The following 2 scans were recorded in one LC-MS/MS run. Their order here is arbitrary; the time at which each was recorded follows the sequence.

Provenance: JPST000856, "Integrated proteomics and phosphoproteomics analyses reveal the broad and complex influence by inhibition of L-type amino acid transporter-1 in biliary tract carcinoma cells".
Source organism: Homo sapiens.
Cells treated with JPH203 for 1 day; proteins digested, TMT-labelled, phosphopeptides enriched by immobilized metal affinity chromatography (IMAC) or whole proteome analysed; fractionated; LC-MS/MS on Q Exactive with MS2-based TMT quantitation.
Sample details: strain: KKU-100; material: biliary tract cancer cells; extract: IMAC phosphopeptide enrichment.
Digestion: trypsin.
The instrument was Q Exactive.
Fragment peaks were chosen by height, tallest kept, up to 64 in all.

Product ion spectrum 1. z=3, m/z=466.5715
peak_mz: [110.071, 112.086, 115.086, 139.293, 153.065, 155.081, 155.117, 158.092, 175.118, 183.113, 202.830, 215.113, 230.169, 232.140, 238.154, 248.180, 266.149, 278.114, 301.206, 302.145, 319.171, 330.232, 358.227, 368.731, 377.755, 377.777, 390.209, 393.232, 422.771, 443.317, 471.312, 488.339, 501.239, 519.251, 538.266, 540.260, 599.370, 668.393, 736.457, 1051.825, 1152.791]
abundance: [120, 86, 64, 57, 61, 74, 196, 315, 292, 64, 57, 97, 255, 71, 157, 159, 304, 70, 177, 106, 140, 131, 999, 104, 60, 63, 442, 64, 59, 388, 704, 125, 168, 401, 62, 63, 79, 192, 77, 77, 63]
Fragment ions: 358.227 -> b2; 471.312 -> b3; 390.209 -> y4; 519.251 -> y5; 443.317 -> a3; 158.092 -> y1-NH3; 175.118 -> y1; 230.169 -> whole tag; 668.393 -> b5-H3PO4; 301.206 -> b1; 501.239 -> y5-H2O; 319.171 -> y3; 330.232 -> a2; 302.145 -> y3-NH3; 215.113 -> y2-NH3; 112.086 -> imm R-NH3; 599.370 -> b4; 232.140 -> y2
Peptide matches:
1. [+229.1629]-AGLQS[+79.9663]LEASGR | 99%
Recorded at 56.8 min

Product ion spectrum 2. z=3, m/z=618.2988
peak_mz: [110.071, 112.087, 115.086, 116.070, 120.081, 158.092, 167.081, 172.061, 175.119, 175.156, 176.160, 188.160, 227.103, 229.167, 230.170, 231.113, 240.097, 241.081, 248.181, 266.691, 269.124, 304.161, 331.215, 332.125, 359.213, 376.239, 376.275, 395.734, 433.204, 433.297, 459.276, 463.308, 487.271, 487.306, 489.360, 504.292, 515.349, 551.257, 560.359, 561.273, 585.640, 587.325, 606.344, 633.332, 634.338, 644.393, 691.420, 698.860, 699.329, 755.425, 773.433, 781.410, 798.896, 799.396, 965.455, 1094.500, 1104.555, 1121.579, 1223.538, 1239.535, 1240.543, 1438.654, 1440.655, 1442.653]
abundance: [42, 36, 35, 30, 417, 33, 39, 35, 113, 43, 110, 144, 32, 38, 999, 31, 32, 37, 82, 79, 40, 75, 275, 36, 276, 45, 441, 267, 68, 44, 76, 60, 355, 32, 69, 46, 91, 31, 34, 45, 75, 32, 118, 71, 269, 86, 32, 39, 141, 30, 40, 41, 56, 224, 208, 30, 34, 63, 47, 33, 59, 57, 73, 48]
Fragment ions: 230.170 -> whole tag; 376.275 -> y1; 120.081 -> imm F; 487.271 -> b2; 359.213 -> b1; 331.215 -> y3(2+); 634.338 -> b3; 395.734 -> y4(2+); 965.455 -> b6-H3PO4; 606.344 -> a3; 515.349 -> y2-NH3; 644.393 -> y3-NH3; 266.691 -> y2(2+); 459.276 -> a2; 585.640 -> precursor-H3PO4(3+); 1121.579 -> y7-H3PO4; 1223.538 -> b8-H3PO4; 781.410 -> b4; 773.433 -> y4-NH3; 698.860 -> y9-H3PO4(2+); 112.087 -> imm R-NH3; 1094.500 -> b7-H3PO4
Peptide matches:
1. [+229.1629]-EQFFS[+79.9663]DEERK[+229.1629] | 99%
Recorded at 61.0 min